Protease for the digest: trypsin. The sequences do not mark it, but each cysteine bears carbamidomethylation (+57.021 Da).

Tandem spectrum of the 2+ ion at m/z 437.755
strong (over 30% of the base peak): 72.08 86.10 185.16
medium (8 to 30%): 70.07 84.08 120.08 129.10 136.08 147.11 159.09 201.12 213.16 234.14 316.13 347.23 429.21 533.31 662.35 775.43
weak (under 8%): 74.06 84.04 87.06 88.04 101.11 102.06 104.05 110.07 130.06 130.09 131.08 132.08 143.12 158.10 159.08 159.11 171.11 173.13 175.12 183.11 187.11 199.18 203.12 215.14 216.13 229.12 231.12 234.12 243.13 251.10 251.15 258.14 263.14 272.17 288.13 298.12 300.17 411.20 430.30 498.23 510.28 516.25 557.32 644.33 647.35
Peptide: VLEWLSK - near certain, 99%
Elemental formula: C42H67N9O11; Calculated mass: 873.4960 Da; Share of listed intensity explained: 82%; Cleavages seen: 6 of 6; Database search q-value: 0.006; Order not shown by the fragments: none
Explained peaks:
- imm(V), 72.08
- imm(E-H2O), 84.04
- imm(K-NH3), 84.08
- imm(L/I), 86.10
- imm(K), 101.11
- imm(E), 102.06
- y1-H2O, 129.10
- y1-NH3, 130.09
- y1, 147.11
- imm(W), 159.09
- internal LS-CO, 173.13
- internal LS-H2O, 183.11
- a2, 185.16
- internal LS, 201.12
- b2, 213.16
- internal LE-CO, 215.14
- y2-H2O, 216.13
- y2, 234.14
- internal LE, 243.13
- internal WL-CO, 272.17
- internal EW-CO, 288.13
- internal EW-H2O, 298.12
- internal WL, 300.17
- internal EW, 316.13
- y3, 347.23
- internal LEW-H2O, 411.20
- internal LEW, 429.21
- b4-H2O, 510.28
- internal EWLS, 516.25
- y4, 533.31
- y5, 662.35
- y6, 775.43